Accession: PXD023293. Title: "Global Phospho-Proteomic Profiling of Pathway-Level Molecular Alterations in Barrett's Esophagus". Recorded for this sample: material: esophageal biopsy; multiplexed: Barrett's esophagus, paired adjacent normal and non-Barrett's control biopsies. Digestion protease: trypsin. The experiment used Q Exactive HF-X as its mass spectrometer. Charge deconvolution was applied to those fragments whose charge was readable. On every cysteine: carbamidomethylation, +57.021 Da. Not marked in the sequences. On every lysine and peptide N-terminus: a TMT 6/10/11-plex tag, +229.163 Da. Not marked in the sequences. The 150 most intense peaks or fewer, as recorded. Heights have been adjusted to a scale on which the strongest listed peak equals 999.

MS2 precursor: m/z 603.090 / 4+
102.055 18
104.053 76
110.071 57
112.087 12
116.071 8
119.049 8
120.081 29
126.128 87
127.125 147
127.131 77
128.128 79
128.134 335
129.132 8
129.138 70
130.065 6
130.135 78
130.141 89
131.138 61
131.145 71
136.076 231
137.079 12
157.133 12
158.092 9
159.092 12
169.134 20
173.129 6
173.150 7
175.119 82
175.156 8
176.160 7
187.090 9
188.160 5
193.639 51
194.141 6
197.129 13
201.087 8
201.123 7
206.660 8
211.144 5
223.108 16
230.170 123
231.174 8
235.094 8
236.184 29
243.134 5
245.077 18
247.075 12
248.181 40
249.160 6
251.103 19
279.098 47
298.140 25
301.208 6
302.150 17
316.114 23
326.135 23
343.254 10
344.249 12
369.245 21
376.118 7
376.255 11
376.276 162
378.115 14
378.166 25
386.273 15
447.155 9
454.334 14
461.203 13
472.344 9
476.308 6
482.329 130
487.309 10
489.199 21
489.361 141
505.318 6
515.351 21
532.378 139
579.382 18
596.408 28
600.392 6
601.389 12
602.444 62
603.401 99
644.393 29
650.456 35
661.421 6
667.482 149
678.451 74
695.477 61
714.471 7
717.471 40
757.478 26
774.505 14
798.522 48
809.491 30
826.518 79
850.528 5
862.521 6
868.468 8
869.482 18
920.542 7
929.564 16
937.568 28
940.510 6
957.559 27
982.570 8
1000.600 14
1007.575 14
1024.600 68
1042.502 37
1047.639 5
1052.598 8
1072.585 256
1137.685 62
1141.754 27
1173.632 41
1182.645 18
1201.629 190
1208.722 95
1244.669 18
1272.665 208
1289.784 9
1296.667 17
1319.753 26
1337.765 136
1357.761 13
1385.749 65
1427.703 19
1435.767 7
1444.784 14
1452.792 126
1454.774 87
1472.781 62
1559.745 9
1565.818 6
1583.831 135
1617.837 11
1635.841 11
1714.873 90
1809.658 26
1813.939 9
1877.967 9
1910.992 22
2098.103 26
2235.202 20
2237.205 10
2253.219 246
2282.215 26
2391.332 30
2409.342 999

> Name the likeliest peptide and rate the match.
RLPVMMDEALSYLEKR, confident, 99%

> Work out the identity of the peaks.
102.055 = immonium E | 104.053 = immonium M | 112.087 = immonium R-NH3 | 126.128 = reporter | 127.125 = reporter | 127.131 = reporter | 128.128 = reporter | 128.134 = reporter | 129.132 = reporter | 129.138 = reporter | 130.135 = reporter | 130.141 = reporter | 131.138 = reporter | 131.145 = reporter | 136.076 = immonium Y | 137.079 = immonium Y isotope | 158.092 = y_1-NH3 | 169.134 = PV-CO internal | 173.129 = LS-CO internal | 175.119 = y_1 | 193.639 = b_1 2+ | 194.141 = b_1 2+ isotope | 197.129 = PV internal | 201.087 = EA internal | 201.123 = LS internal | 211.144 = LP internal | 223.108 = SY-CO internal | 230.170 = intact tag | 231.174 = intact tag isotope | 243.134 = LE internal | 245.077 = DE internal | 247.075 = MD internal | 251.103 = SY internal | 316.114 = DEA internal | 376.118 = MDE internal | 378.115 = MMD internal | 386.273 = b_1 | 447.155 = MDEA internal | 482.329 = b_2-NH3 | 487.309 = EK internal | 515.351 = y_2-NH3 | 532.378 = y_2 | 579.382 = b_3-NH3 | 596.408 = b_3 | 600.392 = LEK internal | 644.393 = y_3-NH3 | 661.421 = y_3 | 667.482 = a_4 | 678.451 = b_4-NH3 | 695.477 = b_4 | 757.478 = y_4-NH3 | 774.505 = y_4 | 798.522 = a_5 | 809.491 = b_5-NH3 | 826.518 = b_5 | 920.542 = y_5-NH3 | 929.564 = a_6 | 937.568 = y_5 | 957.559 = b_6 | 1007.575 = y_6-NH3 | 1024.600 = y_6 | 1072.585 = b_7 | 1137.685 = y_7 | 1173.632 = a_8 | 1201.629 = b_8 | 1208.722 = y_8 | 1244.669 = a_9 | 1272.665 = b_9 | 1319.753 = y_9-H2O | 1337.765 = y_9 | 1357.761 = a_10 | 1385.749 = b_10 | 1435.767 = y_10-NH3 | 1444.784 = a_11 | 1452.792 = y_10 | 1454.774 = b_11-H2O | 1472.781 = b_11 | 1565.818 = y_11-H2O | 1583.831 = y_11 | 1617.837 = b_12-H2O | 1635.841 = b_12 | 1714.873 = y_12 | 1813.939 = y_13 | 1877.967 = b_14 | 1910.992 = y_14 | 2409.342 = precursor

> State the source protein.
Dolichyl-phosphate beta-glucosyltransferase (ALG5, Q9Y673), residues 79 to 94.